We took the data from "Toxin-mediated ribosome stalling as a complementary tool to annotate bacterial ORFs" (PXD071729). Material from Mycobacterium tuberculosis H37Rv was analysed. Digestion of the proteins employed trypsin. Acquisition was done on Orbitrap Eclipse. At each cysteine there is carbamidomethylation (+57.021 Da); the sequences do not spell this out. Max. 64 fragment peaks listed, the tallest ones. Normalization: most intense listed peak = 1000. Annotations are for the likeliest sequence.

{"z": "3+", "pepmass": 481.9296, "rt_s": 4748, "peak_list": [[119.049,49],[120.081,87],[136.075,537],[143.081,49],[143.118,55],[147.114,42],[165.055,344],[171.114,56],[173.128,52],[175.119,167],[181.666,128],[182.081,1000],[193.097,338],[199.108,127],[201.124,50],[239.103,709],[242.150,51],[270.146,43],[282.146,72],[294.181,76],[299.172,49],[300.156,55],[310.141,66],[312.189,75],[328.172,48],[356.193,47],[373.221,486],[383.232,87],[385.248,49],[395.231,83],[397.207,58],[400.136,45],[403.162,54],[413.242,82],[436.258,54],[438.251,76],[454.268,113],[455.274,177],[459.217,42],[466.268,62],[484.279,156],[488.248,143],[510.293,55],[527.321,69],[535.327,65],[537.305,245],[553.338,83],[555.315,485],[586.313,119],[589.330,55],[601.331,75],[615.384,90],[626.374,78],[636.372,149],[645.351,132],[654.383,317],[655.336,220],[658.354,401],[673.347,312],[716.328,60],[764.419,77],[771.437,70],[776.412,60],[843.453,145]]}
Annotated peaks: 175.119 [y1 +R]; 373.221 [y3 +PT]; 488.248 [y4 +D]; 601.331 [y5 +L]; 658.354 [y6 +G]; 771.437 [y7 +L]; 455.274 [b5]; 586.313 [b6 +M]; 673.347 [b7 +S]; 843.453 [b9 +LG]; 356.193 [y3-17]; 438.251 [b5-17]; 655.336 [b7-18]; 328.172 [b7-18^2+]; 645.351 [a7]; 242.150 [internal GLA]; 299.172 [internal GLAG]
Top hit: RGLAGMSLGLDPTR
Assignment confidence: firm
Molecular formula: C60H106N20O19S; Calculated monoisotopic mass: 1442.7664 Da; Intensity explained: 29%; Bond coverage: 8 of 13; Observed mass: 1442.767 Da; Stretches of unproven order: R1-G5, P12-T13